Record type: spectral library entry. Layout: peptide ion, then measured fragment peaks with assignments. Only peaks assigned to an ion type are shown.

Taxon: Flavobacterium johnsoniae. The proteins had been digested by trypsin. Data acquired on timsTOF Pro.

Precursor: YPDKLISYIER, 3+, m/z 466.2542
(304.160;390) y2
(357.215;230) internal-DKL
(417.247;902) y3
(580.314;506) y4
(667.345;856) y5
(780.423;999) y6
(799.445;163) b7-H2O
(893.494;516) y7
Reliability: 99%

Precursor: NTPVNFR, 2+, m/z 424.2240
(295.138;41) b3-H2O
(305.158;168) y2-NH3
(313.150;242) b3
(322.186;30) y2
(419.202;112) y3-NH3
(436.229;308) y3
(518.273;30) y4-NH3
(535.297;999) y4
(673.323;24) b6
(733.392;144) y6
(847.436;635) precursor
Reliability: 95%

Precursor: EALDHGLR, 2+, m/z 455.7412
(290.642;90) y5-NH3(2+)
(345.223;577) y3
(346.696;97) y6-H2O(2+)
(411.188;37) b4-H2O
(446.735;492) precursor-H2O(2+)
(465.260;104) y4-NH3
(482.283;694) y4
(538.259;87) a5
(548.249;132) b5-H2O
(566.258;90) b5
(579.294;81) y5-H2O
(580.283;175) y5-NH3
(597.311;999) y5
(710.395;327) y6
(718.355;66) b7-H2O
(781.429;491) y7
Reliability: 99%